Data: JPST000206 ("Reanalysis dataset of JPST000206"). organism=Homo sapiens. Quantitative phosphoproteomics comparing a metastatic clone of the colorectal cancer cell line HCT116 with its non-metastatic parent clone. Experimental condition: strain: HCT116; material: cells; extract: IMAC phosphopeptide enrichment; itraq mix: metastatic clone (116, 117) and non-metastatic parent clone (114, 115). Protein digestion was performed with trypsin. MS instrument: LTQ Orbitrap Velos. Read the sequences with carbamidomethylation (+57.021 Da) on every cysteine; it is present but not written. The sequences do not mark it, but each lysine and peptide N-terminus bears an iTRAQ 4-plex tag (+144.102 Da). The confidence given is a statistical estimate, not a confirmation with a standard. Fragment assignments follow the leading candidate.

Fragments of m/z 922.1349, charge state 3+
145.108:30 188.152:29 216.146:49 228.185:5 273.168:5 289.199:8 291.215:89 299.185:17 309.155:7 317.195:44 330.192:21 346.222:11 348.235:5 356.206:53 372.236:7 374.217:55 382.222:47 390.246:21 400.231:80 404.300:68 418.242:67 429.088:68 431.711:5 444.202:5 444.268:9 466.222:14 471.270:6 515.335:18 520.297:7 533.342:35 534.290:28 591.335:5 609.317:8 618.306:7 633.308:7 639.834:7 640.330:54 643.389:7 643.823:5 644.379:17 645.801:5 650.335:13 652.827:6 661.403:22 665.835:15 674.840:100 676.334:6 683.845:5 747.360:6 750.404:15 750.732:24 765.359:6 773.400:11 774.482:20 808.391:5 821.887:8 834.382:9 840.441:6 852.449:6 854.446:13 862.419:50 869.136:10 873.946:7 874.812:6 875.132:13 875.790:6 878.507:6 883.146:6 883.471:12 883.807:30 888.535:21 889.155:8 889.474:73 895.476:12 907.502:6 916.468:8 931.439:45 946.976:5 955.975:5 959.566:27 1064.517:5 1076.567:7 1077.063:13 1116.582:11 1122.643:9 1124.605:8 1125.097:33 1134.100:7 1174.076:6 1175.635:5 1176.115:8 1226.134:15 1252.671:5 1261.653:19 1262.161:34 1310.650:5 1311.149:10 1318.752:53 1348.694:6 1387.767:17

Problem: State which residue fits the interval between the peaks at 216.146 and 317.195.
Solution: Delta = 101.049; match: threonine (T) (residue mass 101.048).

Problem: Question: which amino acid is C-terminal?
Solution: Lysine [K].

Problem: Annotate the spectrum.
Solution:
291.22	y1
404.30	y2
533.34	y3
661.40	y4
774.48	y5
888.54	y6
959.57	y7
1122.64	y8
1318.75	y10
955.98	y15++
1174.08	y19++
216.15	b1
317.20	b2
418.24	b3
854.45	b7
534.29	b9++
640.33	b11++
821.89	b14++
515.34	y3-H2O
643.39	y4-H2O
644.38	y4-NH3
1387.77	y11-H3PO4
1076.57	y18-H3PO4++
1125.10	y19-H3PO4++
1175.64	y20-H3PO4++
1226.13	y21-H3PO4++
299.19	b2-H2O
400.23	b3-H2O
1261.65	b11-H2O
1348.69	b12-H3PO4
674.84	b12-H3PO4++
946.98	b17-H3PO4++
188.15	a1
289.20	a2
390.25	a3
889.47	precursor-H3PO4+++
916.47	precursor-NH3+++
309.16	PPN internal
650.34	PPNQGR internal
145.11	whole tag
1077.06	y18-H3PO4++ 13C

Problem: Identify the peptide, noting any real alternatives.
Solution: ATTPPNQGRPDS(ph)PVYANLQELK (high)

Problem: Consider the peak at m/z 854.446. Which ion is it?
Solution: The ion b7 accounts for m/z 854.446: the first 7 residues (ATTPPNQ), charge 1+.